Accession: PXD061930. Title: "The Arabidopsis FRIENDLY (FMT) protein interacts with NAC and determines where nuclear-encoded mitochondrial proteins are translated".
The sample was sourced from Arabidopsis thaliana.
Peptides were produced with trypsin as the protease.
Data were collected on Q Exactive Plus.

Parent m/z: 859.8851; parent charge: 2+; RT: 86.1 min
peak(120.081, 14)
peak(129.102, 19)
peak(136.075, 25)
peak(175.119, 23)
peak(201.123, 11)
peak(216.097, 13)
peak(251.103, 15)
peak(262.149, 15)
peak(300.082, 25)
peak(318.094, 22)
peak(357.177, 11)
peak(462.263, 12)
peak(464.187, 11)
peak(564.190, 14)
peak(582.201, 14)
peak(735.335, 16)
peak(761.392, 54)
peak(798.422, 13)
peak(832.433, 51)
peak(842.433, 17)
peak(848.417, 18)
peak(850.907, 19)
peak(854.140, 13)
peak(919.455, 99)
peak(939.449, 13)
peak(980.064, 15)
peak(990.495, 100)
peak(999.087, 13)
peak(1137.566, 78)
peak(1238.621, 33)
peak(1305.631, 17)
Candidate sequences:
* DSDYTFASAGQNSISR: 99%
Modified residues: none; Elemental formula: C71H107N21O29; Calculated monoisotopic mass: 1717.7544 Da; Precursor mass error: +0.8 ppm; Share of listed intensity explained: 74%; Measured neutral mass: 1717.756 Da; Order not fixed by the main ion series: D1-D3, G10-N12, S13-I14
Assignments:
ion	m/z
imm. F	120.081
imm. Y	136.075
y(1)	175.119
SI internal	201.123
SAG internal	216.097
y(2)	262.149
b(3)-H2O	300.082
b(3)	318.094
y(4)	462.263
b(5)-H2O	564.190
b(5)	582.201
y(7)	761.392
y(8)	832.433
y(9)	919.455
y(10)	990.495
y(11)	1137.566
y(12)	1238.621